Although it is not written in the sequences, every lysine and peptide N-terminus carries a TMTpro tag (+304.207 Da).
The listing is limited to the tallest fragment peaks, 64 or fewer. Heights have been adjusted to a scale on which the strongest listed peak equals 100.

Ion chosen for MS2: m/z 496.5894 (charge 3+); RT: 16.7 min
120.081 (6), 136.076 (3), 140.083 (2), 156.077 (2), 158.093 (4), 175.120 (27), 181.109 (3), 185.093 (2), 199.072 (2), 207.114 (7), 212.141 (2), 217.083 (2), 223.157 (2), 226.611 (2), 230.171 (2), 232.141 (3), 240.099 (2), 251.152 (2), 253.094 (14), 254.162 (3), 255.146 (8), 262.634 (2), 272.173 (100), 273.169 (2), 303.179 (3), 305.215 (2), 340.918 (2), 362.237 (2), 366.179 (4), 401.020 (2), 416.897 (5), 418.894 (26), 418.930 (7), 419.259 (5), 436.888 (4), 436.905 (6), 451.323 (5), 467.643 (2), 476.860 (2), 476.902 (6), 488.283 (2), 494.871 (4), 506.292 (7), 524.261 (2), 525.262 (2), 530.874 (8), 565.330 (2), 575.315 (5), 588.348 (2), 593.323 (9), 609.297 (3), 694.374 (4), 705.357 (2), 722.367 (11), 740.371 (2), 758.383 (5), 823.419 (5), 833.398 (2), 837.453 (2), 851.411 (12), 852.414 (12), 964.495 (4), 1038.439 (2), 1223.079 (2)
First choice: GGSSEELHDPR - firm
Calculated monoisotopic mass: 1486.7337 Da
Bonds covered: 9 of 10
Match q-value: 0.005
From protein: Isoform 2 of Hepatoma-derived growth factor-related protein 2 (Hdgfl2, Q3UMU9-2)
Protein positions: 625-635
Organism: Mus musculus
Annotation: {"y1-NH3+": 158.093, "y1+": 175.120, "SE-H2O internal": 199.072, "SE internal": 217.083, "LH-CO internal": 223.157, "LH internal": 251.152, "HD internal": 253.094, "y2-H2O+": 254.162, "y2-NH3+": 255.146, "y4++": 262.634, "y2+": 272.173, "intact tag": 305.215, "b1+": 362.237, "LHD internal": 366.179, "b2+": 419.259, "b3-H2O+": 488.283, "b3+": 506.292, "y4+": 524.261, "a4+": 565.330, "b4-H2O+": 575.315, "b4+": 593.323, "a5+": 694.374, "b5+": 722.367, "a6+": 823.419, "b6-H2O+": 833.398, "b6+": 851.411, "b6+ isotope": 852.414, "b7+": 964.495}

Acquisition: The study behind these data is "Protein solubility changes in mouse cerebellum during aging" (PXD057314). This one is from Mus musculus. Sample conditions: run type: fraction series; material: cerebellum; fraction: 20. Proteolysis was carried out with trypsin. Spectra were acquired by HCD fragmentation; the instrument was Orbitrap Exploris 480.